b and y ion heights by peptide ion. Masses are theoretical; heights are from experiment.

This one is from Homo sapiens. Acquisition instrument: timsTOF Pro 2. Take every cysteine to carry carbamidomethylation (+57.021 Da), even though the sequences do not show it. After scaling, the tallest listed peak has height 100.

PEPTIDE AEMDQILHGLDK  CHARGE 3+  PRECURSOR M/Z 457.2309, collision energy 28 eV
201.087;50 [b2]
341.698;18 [y6++]
375.224;32 [y3]
398.240;5 [y7++]
432.245;100 [y4]
519.783;85 [y9++]
569.304;43 [y5]
585.303;62 [y10++]
612.290;45 [b11++]
682.388;45 [y6]
795.472;82 [y7]
923.531;37 [y8]
1038.558;38 [y9]

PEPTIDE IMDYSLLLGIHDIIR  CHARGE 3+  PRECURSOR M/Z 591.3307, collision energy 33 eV
360.159;21 [b3]
401.287;61 [y3]
412.243;52 [y7++]
468.785;60 [y8++]
516.314;41 [y4]
525.327;68 [y9++]
610.254;28 [b5]
625.385;43 [y11++]
653.373;56 [y5]
706.917;48 [y12++]
723.338;24 [b6]
764.430;30 [y13++]
766.457;46 [y6]
823.478;100 [y7]
829.950;45 [y14++]
836.422;5 [b7]
936.562;63 [y8]
1049.647;44 [y9]
1249.763;29 [y11]

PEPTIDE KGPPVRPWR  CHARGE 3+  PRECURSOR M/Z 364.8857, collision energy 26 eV
357.214;22 [y5++]
405.740;22 [y6++]
454.267;21 [y7++]
458.251;16 [y3]
479.298;14 [b5]
482.777;100 [y8++]
732.452;7 [b7]
810.473;14 [y6]

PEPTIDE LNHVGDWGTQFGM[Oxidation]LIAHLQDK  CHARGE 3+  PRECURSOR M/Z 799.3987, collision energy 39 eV
365.193;100 [b3]
390.198;40 [y3]
464.262;26 [b4]
490.733;46 [b9++]
503.282;38 [y4]
554.762;67 [b10++]
571.305;47 [y10++]
636.310;94 [b6]
640.341;53 [y5]
644.840;62 [y11++]
708.869;60 [y12++]
711.378;78 [y6]
759.393;12 [y13++]
786.867;57 [b14++]
787.903;48 [y14++]
822.389;59 [b7]
824.462;31 [y7]
843.409;35 [b15++]
878.927;73 [b16++]
879.411;54 [b8]
880.943;54 [y15++]
937.547;84 [y8]
947.457;38 [b17++]
966.967;52 [y17++]
980.458;38 [b9]
1016.501;5 [y18++]
1084.582;14 [y9]
1085.031;29 [y19++]
1108.517;40 [b10]
1141.603;37 [y10]
1288.672;34 [y11]
1572.726;32 [b14]
1574.800;34 [y14]
1685.810;5 [b15]

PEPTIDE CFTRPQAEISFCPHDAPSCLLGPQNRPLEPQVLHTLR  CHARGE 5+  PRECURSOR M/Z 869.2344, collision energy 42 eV
308.106;62 [b2]
389.251;33 [y3]
431.205;25 [b7++]
482.290;44 [y8++]
495.727;66 [b8++]
526.310;77 [y4]
552.269;39 [b9++]
565.255;38 [b4]
595.785;45 [b10++]
639.394;100 [y5]
738.462;17 [y6]
749.334;48 [b12++]
786.952;39 [y13++]
797.861;43 [b13++]
861.404;33 [b7]
866.521;23 [y7]
899.508;46 [y15++]
923.904;29 [b15++]
928.018;59 [y16++]
959.422;27 [b16++]
963.573;9 [y8]
984.560;31 [y17++]
990.446;22 [b8]
1041.103;78 [y18++]
1051.465;24 [b18++]
1092.616;5 [y9]
1103.530;42 [b9]
1131.480;40 [b19++]
1188.022;33 [b20++]
1190.562;22 [b10]
1213.160;38 [y21++]
1244.564;35 [b21++]
1248.679;42 [y22++]
1273.075;30 [b22++]
1306.192;35 [y23++]
1337.631;24 [b11]
1423.248;20 [y25++]
1497.661;9 [b12]

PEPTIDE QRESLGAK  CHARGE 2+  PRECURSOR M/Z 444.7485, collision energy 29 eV
275.171;73 [y3]
388.255;92 [y4]
414.210;99 [b3]
501.242;69 [b4]
604.330;62 [y6]
614.326;100 [b5]
671.347;74 [b6]
760.431;82 [y7]

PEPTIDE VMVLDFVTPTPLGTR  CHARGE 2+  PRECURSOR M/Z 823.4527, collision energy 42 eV
231.116;29 [b2]
330.185;42 [b3]
333.188;11 [y3]
443.269;20 [b4]
543.325;25 [y5]
558.296;26 [b5]
644.373;8 [y6]
705.364;41 [b6]
741.425;100 [y7]
804.432;12 [b7]
842.473;42 [y8]
905.480;12 [b8]
941.541;67 [y9]
1002.533;8 [b9]
1088.610;37 [y10]
1200.633;7 [b11]
1203.637;29 [y11]
1316.721;11 [y12]
1415.789;8 [y13]
1546.830;6 [y14]